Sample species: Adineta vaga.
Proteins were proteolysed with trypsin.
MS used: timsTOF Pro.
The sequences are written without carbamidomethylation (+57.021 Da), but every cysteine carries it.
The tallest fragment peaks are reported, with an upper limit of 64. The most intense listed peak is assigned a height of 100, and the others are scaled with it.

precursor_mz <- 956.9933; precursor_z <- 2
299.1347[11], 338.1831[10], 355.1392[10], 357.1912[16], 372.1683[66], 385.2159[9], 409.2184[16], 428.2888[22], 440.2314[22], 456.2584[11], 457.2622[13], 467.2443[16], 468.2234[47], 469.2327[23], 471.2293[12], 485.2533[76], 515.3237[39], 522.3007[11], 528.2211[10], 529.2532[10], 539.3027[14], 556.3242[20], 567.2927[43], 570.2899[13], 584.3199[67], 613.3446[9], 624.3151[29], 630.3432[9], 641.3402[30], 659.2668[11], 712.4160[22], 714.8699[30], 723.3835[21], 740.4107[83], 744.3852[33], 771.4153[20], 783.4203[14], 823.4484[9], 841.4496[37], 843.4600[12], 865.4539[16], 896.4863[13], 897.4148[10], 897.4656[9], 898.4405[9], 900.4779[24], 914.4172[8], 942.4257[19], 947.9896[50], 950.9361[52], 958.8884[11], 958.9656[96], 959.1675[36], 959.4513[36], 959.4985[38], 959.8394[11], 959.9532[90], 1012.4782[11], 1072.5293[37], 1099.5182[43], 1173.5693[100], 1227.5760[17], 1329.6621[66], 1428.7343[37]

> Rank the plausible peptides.
QGWIVGVTGDGVNDSPALK
Chance of being right: 0.99
Close rivals: none close

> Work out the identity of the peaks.
b(3)-17	355.1392
internal GWI	357.1912
b(3)	372.1683
y(4)	428.2888
internal GWIV	456.2584
b(4)-18	467.2443
b(4)-17	468.2234
b(4)	485.2533
y(5)	515.3237
a(5)	556.3242
b(5)-17	567.2927
b(5)	584.3199
a(6)	613.3446
b(6)-17	624.3151
y(6)	630.3432
b(6)	641.3402
a(7)	712.4160
y(15)(2+)	714.8699
b(7)-17	723.3835
b(7)	740.4107
y(7)	744.3852
y(16)(2+)	771.4153
b(8)-18	823.4484
b(8)	841.4496
y(8)	843.4600
y(9)	900.4779
precursor-18(2+)	947.9896
y(11)	1072.5293
y(12)	1173.5693
y(14)	1329.6621
y(15)	1428.7343

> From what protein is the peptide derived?
Sodium/potassium-transporting ATPase subunit alpha (EDS130_LOCUS20958, A0A814QFN6, Adineta ricciae), residues 780 to 798 (not unique: other genes encoding it, 9).